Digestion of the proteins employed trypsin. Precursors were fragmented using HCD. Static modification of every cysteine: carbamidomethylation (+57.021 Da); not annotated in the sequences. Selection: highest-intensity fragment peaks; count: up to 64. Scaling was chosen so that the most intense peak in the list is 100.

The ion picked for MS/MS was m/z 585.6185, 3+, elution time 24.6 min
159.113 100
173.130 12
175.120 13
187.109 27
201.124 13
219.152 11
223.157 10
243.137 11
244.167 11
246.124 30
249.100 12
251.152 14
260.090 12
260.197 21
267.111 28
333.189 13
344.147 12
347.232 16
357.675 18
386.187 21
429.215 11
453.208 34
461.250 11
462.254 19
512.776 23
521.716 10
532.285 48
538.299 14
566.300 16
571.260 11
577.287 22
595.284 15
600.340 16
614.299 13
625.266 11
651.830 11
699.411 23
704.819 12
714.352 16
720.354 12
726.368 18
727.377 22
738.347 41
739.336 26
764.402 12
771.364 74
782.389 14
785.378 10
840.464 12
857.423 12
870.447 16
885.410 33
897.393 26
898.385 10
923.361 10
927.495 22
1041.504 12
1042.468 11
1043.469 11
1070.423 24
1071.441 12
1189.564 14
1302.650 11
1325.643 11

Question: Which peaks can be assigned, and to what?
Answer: 260.197 y2; 347.232 y3; 462.254 y4; 577.287 y5; 714.352 y6; 357.675 y6^2+; 771.364 y7; 386.187 y7^2+; 870.447 y8; 1189.564 y11; 595.284 y11^2+; 1302.650 y12; 651.830 y12^2+; 720.354 y13^2+; 187.109 b2; 453.208 b4; 566.300 b5; 738.347 b7; 885.410 b8; 1041.504 b10; 704.819 b13^2+; 739.336 b14-H2O^2+; 159.113 a2; 538.299 a5; 857.423 a8; 173.130 SI-CO internal; 201.124 SI internal; 223.157 HL-CO internal; 249.100 EH-H2O internal; 251.152 HL internal; 267.111 EH internal

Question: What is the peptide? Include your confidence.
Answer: SVEHLGDFVGHDDSIK [99%]

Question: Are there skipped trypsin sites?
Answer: No missed sites.